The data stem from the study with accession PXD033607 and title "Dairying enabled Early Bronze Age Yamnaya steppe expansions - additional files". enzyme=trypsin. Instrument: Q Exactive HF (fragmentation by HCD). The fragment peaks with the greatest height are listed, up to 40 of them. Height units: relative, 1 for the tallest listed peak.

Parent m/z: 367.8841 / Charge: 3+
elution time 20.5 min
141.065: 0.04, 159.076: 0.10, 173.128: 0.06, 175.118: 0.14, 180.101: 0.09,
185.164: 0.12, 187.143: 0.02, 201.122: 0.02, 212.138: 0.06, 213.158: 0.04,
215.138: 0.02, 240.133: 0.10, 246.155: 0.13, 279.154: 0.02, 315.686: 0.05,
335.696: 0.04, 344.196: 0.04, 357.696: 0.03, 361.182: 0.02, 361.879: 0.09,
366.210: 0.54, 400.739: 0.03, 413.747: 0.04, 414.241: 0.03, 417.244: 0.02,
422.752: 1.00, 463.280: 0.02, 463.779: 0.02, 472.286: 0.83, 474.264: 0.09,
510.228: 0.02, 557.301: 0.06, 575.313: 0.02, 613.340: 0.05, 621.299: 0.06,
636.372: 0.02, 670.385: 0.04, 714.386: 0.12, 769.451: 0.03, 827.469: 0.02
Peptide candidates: {"GTVITGRIER": "99%"}
Theoretical neutral mass: 1100.6302 Da
Explained intensity: 63%
Bond coverage: 6 of 9
Neutral mass: 1100.630 Da
Order taken from the database: G1-T2, G6-R7, I8-E9
Assigned peaks: 175.118 (y1) | 417.244 (y3) | 315.686 (y5++) | 366.210 (y6++) | 422.752 (y7++) | 159.076 (b2) | 613.340 (y5-NH3) | 714.386 (y6-NH3) | 357.696 (y6-NH3++) | 827.469 (y7-NH3) | 413.747 (y7-H2O++) | 414.241 (y7-NH3++) | 463.280 (y8-H2O++) | 141.065 (b2-H2O) | 240.133 (b3-H2O) | 361.879 (p-H2O+++) | 173.128 (internal TV-CO) | 185.164 (internal VI-CO) | 187.143 (internal IT-CO) | 201.122 (internal TV) | 213.158 (internal VI) | 215.138 (internal IT) | 463.779 (y8-H2O++ iso1)